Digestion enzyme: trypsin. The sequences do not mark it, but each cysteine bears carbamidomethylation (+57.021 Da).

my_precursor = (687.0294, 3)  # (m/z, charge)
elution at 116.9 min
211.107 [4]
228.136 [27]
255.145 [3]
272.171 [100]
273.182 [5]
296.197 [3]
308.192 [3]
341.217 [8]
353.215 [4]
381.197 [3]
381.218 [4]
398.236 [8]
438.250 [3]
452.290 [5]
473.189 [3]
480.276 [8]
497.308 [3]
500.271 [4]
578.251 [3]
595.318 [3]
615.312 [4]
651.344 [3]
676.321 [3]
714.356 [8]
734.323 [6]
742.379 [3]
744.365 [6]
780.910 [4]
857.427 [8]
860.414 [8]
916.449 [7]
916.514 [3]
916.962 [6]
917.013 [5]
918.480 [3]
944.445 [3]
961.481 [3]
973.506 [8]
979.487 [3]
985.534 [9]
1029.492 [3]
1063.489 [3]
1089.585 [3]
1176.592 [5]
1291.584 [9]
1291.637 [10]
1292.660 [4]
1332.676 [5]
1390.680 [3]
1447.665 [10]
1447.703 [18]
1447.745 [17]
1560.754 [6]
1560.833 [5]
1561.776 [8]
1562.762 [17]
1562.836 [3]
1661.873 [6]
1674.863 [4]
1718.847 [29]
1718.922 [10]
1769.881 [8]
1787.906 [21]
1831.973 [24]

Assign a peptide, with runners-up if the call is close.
{"LNLGVDFSDIKLEDLDPR": 0.99}

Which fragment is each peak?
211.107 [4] [b_2-NH3]
228.136 [27] [b_2]
255.145 [3] [y_2-NH3]
272.171 [100] [y_2]
273.182 [5] [n/a]
296.197 [3] [n/a]
308.192 [3] [n/a]
341.217 [8] [b_3]
353.215 [4] [n/a]
381.197 [3] [n/a]
381.218 [4] [b_4-NH3]
398.236 [8] [b_4]
438.250 [3] [n/a]
452.290 [5] [n/a]
473.189 [3] [int. EDLD]
480.276 [8] [b_5-NH3]
497.308 [3] [b_5]
500.271 [4] [n/a]
578.251 [3] [n/a]
595.318 [3] [b_6-NH3]
615.312 [4] [y_5]
651.344 [3] [n/a]
676.321 [3] [n/a]
714.356 [8] [n/a]
734.323 [6] [n/a]
742.379 [3] [b_7-NH3]
744.365 [6] [y_6]
780.910 [4] [n/a]
857.427 [8] [y_7]
860.414 [8] [n/a]
916.449 [7] [n/a]
916.514 [3] [n/a]
916.962 [6] [n/a]
917.013 [5] [n/a]
918.480 [3] [n/a]
944.445 [3] [b_9-NH3]
961.481 [3] [b_9]
973.506 [8] [y_17++]
979.487 [3] [n/a]
985.534 [9] [y_8]
1029.492 [3] [n/a]
1063.489 [3] [n/a]
1089.585 [3] [n/a]
1176.592 [5] [n/a]
1291.584 [9] [n/a]
1291.637 [10] [n/a]
1292.660 [4] [n/a]
1332.676 [5] [n/a]
1390.680 [3] [n/a]
1447.665 [10] [n/a]
1447.703 [18] [n/a]
1447.745 [17] [y_12]
1560.754 [6] [n/a]
1560.833 [5] [n/a]
1561.776 [8] [n/a]
1562.762 [17] [y_13]
1562.836 [3] [n/a]
1661.873 [6] [n/a]
1674.863 [4] [n/a]
1718.847 [29] [y_15]
1718.922 [10] [n/a]
1769.881 [8] [b_16-H2O]
1787.906 [21] [b_16]
1831.973 [24] [y_16]

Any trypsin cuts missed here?
Total missed: 1 (after K11).

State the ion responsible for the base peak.
m/z 272.171: y_2, the last 2 residues (PR), charge 1+.

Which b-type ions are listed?
b2, b3, b4, b5, b9 and b16.

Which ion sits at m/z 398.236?
For m/z 398.236, the assignment is b_4: the first 4 residues (LNLG), charge 1+.